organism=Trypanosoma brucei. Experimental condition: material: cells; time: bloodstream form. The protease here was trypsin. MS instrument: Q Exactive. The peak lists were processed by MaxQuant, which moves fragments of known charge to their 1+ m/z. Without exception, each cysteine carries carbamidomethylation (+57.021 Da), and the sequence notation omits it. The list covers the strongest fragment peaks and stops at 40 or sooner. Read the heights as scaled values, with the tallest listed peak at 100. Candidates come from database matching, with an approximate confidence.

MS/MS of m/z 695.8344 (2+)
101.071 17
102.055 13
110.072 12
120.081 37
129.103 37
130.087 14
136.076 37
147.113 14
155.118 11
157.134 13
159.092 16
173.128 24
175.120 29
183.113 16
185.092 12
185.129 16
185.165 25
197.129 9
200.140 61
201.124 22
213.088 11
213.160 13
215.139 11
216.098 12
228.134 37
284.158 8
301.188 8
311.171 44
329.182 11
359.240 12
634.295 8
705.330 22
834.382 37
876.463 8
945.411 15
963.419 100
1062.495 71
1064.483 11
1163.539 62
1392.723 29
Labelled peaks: 963.42 -> y8 | 1062.50 -> y9 | 1163.54 -> y10 | 200.14 -> a2 | 311.17 -> b3-H2O | 834.38 -> y7 | 228.13 -> b2 | 175.12 -> y1 | 173.13 -> int(TV-CO) | 705.33 -> y6 | 201.12 -> int(TV) | 183.11 -> int(TV-H2O) | 185.13 -> int(LA) | 945.41 -> y8-H2O | 157.13 -> int(LA-CO) | 102.06 -> immonium E | 359.24 -> y3 | 329.18 -> b3 | 215.14 -> int(LT) | 197.13 -> int(LT-H2O) | 301.19 -> a3 | 634.30 -> y5
Peptide call: NLTVEEACDLAR
Match confidence: 0.99
PTMs: only the fixed ones
Elemental formula: C56H95N17O22S
Calculated mass: 1389.6558 Da
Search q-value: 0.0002
Protein match: Proteasome subunit beta (Tb10.70.0790, Q38AZ8)
Organism: Trypanosoma brucei